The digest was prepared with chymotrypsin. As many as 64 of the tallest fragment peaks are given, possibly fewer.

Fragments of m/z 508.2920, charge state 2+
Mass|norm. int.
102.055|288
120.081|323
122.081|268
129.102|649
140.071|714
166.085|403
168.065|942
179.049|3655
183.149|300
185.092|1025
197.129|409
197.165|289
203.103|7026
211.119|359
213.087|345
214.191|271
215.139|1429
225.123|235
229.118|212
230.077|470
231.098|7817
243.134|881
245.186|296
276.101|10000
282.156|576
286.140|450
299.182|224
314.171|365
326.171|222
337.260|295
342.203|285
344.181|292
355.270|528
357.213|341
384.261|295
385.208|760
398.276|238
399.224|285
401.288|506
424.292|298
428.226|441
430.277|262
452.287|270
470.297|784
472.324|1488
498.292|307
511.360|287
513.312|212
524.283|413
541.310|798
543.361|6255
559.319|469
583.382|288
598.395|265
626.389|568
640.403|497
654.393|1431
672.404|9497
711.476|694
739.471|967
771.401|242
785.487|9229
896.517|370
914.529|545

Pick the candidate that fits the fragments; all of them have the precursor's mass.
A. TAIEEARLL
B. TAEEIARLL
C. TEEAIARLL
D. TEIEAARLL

Selected: D, TEIEAARLL.

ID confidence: very strong, 99%
Fragment annotation: 245.186 (y2); 401.288 (y3); 472.324 (y4); 543.361 (y5); 672.404 (y6); 785.487 (y7); 914.529 (y8); 231.098 (b2); 344.181 (b3); 771.401 (b7); 384.261 (y3-NH3); 654.393 (y6-H2O); 896.517 (y8-H2O); 213.087 (b2-H2O); 326.171 (b3-H2O); 203.103 (a2); 215.139 (int EI-CO); 225.123 (int EI-H2O); 243.134 (int EI); 299.182 (int AAR); 314.171 (int IEA); 385.208 (int IEAA); 428.226 (int EAAR); 102.055 (immonium E)